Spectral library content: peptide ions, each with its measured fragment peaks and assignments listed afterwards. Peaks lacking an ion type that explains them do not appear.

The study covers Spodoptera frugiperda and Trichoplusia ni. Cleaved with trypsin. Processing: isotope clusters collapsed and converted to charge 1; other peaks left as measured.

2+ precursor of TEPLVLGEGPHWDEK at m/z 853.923
    (1476.743) 8 (y13)
    (1379.705) 8 (y12)
    (1266.620) 23 (y11)
    (1167.543) 100 (y10)
    (1150.529) 3 (y10-17)
    (1054.460) 79 (y9)
    (1036.457) 7 (y9-18)
    (997.431) 3 (y8)
    (868.399) 38 (y7)
    (811.376) 13 (y6)
    (714.322) 3 (y5)
    (690.349) 2 (y12(2+))
    (633.808) 3 (y11(2+))
    (577.263) 8 (y4)
    (540.300) 3 (b5)
    (522.295) 3 (b5-18)
    (441.232) 8 (b4)
    (423.298) 3 (internal PLVL)
    (391.182) 4 (y3)
    (328.151) 7 (b3)
    (310.213) 33 (internal PLV)
    (276.154) 8 (y2)
    (258.145) 3 (y2-18)
    (231.099) 16 (b2)
    (213.160) 2 (internal LV)
    (211.144) 52 (internal PL)
    (203.104) 13 (a2)
    (183.150) 26 (internal PL-28)
    (147.113) 2 (y1)
    (129.102) 2 (y1-18)
ID confidence: high

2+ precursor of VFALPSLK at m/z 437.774
    (775.474) 32 (y7)
    (628.410) 41 (y6)
    (557.361) 9 (y5)
    (444.283) 100 (y4)
    (347.229) 11 (y3)
    (318.183) 7 (b3)
    (298.176) 5 (internal LPS)
    (280.164) 6 (internal LPS-18)
    (260.197) 5 (y2)
    (247.144) 21 (b2)
    (219.149) 53 (a2)
    (211.146) 6 (internal LP)
    (201.124) 20 (internal SL)
    (147.113) 10 (y1)
    (130.086) 4 (y1-17)
    (129.102) 7 (y1-18)
    (120.081) 70 (Imm-F)
ID confidence: high